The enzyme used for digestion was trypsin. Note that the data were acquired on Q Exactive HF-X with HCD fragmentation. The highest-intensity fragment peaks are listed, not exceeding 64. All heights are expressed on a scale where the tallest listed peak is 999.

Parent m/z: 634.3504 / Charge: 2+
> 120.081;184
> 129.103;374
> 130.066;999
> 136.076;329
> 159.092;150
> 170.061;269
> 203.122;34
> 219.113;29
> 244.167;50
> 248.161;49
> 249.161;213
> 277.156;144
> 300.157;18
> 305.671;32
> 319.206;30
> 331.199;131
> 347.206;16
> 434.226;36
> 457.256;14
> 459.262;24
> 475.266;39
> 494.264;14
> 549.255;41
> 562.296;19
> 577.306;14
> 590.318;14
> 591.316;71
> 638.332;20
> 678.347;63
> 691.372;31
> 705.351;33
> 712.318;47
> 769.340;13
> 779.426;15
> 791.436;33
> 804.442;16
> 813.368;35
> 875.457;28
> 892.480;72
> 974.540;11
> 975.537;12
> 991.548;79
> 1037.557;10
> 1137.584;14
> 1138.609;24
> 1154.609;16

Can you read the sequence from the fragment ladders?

With m/z 634.3504 and charge 2+, the precursor has a neutral mass of 1266.686 Da.

y ladder as read from the C-terminus, with water plus a proton (19.018) as the base:
y ion 331.199: +312.181 = an open gap
y ion 494.264: +163.065 = Y
y ion 591.316: +97.052 = P
y ion 678.347: +87.031 = S
y ion 791.436: +113.089 = L/I
y ion 892.480: +101.044 = T
y ion 991.548: +99.068 = V
y ion 1154.609: +163.061 = Y
Intact peptide (MH+) less the final y ion: 113.08 = L/I

Sequence with mass gaps: LYVTLSPY[312.181]. Leu and Ile weigh the same, so both are written L.

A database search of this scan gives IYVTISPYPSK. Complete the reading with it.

- PSK: calculated 312.180, observed 312.181
Calculated mass 1266.686 Da; observed 1266.686 Da.

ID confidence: 0.99
Explained peaks: y1-H2O 129.103, immonium Y 136.076, a2 249.161, b2 277.156, y3 331.199, b4-H2O 459.262, y4 494.264, y5 591.316, y6 678.347, y7 791.436, y8-NH3 875.457, y8 892.480, y9 991.548, y10-NH3 1137.584, y10 1154.609